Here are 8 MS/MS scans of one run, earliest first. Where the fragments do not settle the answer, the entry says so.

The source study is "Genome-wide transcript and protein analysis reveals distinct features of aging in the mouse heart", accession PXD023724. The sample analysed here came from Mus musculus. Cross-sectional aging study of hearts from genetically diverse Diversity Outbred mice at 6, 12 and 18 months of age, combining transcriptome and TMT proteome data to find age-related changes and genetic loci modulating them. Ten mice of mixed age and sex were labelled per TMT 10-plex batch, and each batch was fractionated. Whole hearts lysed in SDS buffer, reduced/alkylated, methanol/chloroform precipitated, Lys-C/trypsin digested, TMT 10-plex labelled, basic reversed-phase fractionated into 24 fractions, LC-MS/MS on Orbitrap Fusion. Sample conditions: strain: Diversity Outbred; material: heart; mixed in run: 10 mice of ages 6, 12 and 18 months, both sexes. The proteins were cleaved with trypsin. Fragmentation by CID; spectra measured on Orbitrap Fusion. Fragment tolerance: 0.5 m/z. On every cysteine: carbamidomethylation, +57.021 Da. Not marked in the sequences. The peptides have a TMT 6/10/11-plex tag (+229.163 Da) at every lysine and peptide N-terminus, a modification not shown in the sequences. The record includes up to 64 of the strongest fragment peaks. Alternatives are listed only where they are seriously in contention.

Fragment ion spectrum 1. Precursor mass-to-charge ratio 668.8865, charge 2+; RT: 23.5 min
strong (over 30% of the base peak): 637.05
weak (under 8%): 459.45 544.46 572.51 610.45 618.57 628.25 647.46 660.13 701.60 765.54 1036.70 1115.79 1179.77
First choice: ASAIM[Oxidation]GNAK
P(correct): 0.90
Alternatives: none in contention
Mods: oxidation on M5; Bond coverage: 2 of 8; Neutral mass: 1335.758 Da; Cleavage: one end was not made by the enzyme
Ion assignments: 459.45: b(3)+, 572.51: b(4)+, 660.13: parent-H2O++

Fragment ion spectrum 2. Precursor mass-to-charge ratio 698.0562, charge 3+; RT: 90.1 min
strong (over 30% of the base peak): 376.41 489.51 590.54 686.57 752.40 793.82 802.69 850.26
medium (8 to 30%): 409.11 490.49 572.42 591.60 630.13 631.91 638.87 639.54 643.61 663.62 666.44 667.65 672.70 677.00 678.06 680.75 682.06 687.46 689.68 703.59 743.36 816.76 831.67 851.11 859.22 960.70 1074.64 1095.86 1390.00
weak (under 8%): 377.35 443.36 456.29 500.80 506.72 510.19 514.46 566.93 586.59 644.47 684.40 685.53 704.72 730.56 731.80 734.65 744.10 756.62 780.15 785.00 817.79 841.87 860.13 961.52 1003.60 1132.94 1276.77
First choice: VNAESTENN[Deamidated]SLLTIK
P(correct): 0.75
Alternatives: VNAESTEN[Deamidated]NSLLTIK 0.20
Neutral mass: 2091.147 Da
Ion assignments (first sequence): 376.41: y(1)+, 377.35: y(1)+ M+1, 409.11: y(5)++, 443.36: b(2)+, 489.51: y(2)+, 490.49: y(2)+ M+1, 510.19: y(7)++, 514.46: b(3)+, 566.93: y(8)++, 586.59: b(9)-H2O++, 590.54: y(3)+, 591.60: y(3)+ M+1, 630.13: b(10)-H2O++, 638.87: b(10)++, 643.61: b(4)+, 644.47: b(4)+ M+1, 682.06: y(10)++, 685.53: y(4)-H2O+, 686.57: b(11)-H2O++ or y(4)-NH3+, 703.59: y(4)+, 704.72: y(4)+ M+1, 730.56: b(5)+, 793.82: b(13)-H2O++, 802.69: b(13)++, 816.76: y(5)+, 817.79: y(5)+ M+1, 831.67: b(6)+, 850.26: b(14)-H2O++, 859.22: b(14)++, 960.70: b(7)+, 961.52: b(7)+ M+1, 1074.64: b(8)+, 1132.94: y(8)+, 1276.77: b(10)+

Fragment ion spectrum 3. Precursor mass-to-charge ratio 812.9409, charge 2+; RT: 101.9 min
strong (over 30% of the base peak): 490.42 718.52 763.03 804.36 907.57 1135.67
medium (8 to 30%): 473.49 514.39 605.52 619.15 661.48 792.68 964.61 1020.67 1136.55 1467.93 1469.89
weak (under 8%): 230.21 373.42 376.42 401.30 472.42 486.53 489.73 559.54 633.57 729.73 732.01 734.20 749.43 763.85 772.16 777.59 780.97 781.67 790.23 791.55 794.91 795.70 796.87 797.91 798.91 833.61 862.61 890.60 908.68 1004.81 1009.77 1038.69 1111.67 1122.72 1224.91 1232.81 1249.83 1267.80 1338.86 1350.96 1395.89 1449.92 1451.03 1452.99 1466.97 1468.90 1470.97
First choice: GNLFMDIN[Deamidated]NK
P(correct): 0.99
Alternatives: none in contention
Mods: deamidation on N8; Bond coverage: 9 of 9; Neutral mass: 1623.867 Da
Ion assignments: 373.42: a(2)+, 376.42: y(1)+, 401.30: b(2)+, 472.42: y(2)-H2O+, 473.49: y(2)-NH3+, 486.53: a(3)+, 490.42: y(2)+, 514.39: b(3)+, 605.52: y(3)+, 633.57: a(4)+, 661.48: b(4)+, 718.52: y(4)+, 792.68: b(5)+, 804.36: parent-H2O++, 833.61: y(5)+, 890.60: b(6)-NH3+, 907.57: b(6)+, 908.68: b(6)+ M+1, 964.61: y(6)+, 1020.67: b(7)+, 1111.67: y(7)+, 1135.67: b(8)+, 1136.55: b(8)+ M+1, 1232.81: b(9)-NH3+, 1249.83: b(9)+, 1338.86: y(9)+

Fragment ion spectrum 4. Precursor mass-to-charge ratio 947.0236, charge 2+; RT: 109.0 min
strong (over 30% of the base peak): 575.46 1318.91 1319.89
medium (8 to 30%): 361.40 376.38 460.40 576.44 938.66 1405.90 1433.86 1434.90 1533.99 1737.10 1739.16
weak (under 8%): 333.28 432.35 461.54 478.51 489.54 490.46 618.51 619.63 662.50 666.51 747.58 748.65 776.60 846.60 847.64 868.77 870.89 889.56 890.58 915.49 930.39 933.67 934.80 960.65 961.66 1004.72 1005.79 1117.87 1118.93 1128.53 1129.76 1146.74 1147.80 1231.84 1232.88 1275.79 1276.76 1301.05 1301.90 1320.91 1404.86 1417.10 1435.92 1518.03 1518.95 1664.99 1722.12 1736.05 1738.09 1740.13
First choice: MVN[Deamidated]SNLASVEELK
P(correct): 0.98
Alternatives: none in contention
Mods: deamidation on N3; Bond coverage: 12 of 12; Neutral mass: 1892.033 Da
Ion assignments: 333.28: a(1)+, 361.40: b(1)+, 376.38: y(1)+, 432.35: a(2)+, 460.40: b(2)+, 461.54: b(2)+ M+1, 489.54: y(2)+, 490.46: y(2)+ M+1, 575.46: b(3)+, 576.44: b(3)+ M+1, 618.51: y(3)+, 619.63: y(3)+ M+1, 662.50: b(4)+, 747.58: y(4)+, 776.60: b(5)+, 846.60: y(5)+, 889.56: b(6)+, 933.67: y(6)+, 960.65: b(7)+, 1004.72: y(7)+, 1117.87: y(8)+, 1146.74: b(9)+, 1231.84: y(9)+, 1275.79: b(10)+, 1301.90: y(10)-NH3+, 1318.91: y(10)+, 1404.86: b(11)+, 1433.86: y(11)+, 1518.03: b(12)+

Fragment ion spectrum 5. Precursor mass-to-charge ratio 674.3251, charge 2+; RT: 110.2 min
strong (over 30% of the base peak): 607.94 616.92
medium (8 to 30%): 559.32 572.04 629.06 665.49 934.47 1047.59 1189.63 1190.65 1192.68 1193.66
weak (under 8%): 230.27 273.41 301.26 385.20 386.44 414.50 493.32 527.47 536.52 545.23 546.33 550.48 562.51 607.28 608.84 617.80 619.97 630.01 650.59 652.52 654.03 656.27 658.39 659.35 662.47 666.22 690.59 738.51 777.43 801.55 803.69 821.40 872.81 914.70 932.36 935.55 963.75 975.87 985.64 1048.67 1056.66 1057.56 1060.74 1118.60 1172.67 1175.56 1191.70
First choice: ALLYLCGGDD with a sodium ion in place of a proton (+21.982 Da) (unlocalised)
P(correct): 0.90
Alternatives: none in contention
Neutral mass: 1346.636 Da
Ion assignments: 301.26: b(1)+, 385.20: y(4)+, 414.50: b(2)+, 527.47: b(3)+, 545.23: y(5)+, 546.33: y(5)+ M+1, 658.39: y(6)+, 659.35: y(6)+ M+1, 665.49: parent-H2O++, 690.59: b(4)+, 803.69: b(5)+, 821.40: y(7)+, 934.47: y(8)+, 935.55: y(8)+ M+1, 1047.59: y(9)+, 1048.67: y(9)+ M+1, 1192.68: b(9)+

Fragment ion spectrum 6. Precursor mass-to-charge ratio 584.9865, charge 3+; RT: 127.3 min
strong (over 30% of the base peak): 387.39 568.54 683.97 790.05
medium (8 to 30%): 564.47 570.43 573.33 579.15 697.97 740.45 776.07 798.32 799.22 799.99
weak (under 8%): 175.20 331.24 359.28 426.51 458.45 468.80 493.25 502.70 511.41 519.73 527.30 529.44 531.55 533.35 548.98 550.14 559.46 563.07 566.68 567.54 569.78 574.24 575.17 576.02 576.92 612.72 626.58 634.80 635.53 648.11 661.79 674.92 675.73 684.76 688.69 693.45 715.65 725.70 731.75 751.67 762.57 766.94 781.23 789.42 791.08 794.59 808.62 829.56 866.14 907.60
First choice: unassigned
Neutral mass: 1751.938 Da

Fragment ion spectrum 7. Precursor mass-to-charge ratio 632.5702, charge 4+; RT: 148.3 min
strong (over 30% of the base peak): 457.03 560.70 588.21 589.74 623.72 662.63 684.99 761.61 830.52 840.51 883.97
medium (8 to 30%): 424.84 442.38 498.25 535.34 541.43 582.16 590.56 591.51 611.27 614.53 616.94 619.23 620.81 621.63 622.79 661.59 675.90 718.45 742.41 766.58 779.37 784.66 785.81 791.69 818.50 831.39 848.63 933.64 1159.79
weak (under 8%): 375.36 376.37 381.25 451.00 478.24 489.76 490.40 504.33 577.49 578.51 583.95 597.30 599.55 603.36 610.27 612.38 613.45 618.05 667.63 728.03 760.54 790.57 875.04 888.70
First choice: FTLAVSPVDPPGTPDYIDVTR and a calcium ion in place of two protons (+37.947 Da), position not fixed by the fragments
P(correct): 0.90
Alternatives: none in contention
Neutral mass: 2526.252 Da
Ion assignments: 375.36: y(3)+, 490.40: y(4)+, 588.21: y(10)++, 591.51: b(3)+, 603.36: y(5)+, 662.63: b(4)+, 675.90: y(12)-H2O++, 684.99: y(12)++, 742.41: y(13)++, 761.61: b(5)+, 766.58: y(6)+, 830.52: b(6)-H2O+, 831.39: b(6)-H2O+ M+1, 840.51: y(15)++, 848.63: b(6)+, 875.04: y(16)-H2O++, 883.97: y(16)++, 933.64: y(17)++, 1159.79: b(9)+

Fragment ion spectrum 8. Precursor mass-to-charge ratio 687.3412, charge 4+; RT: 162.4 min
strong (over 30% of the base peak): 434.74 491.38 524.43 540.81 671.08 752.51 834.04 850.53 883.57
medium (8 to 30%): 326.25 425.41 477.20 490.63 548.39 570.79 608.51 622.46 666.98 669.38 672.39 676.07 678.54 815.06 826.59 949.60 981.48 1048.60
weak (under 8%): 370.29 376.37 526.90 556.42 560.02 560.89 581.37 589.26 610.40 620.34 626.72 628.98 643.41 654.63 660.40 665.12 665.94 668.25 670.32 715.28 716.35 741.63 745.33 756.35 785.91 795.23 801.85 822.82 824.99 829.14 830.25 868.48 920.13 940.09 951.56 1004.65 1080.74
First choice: no reliable match
Neutral mass: 2745.336 Da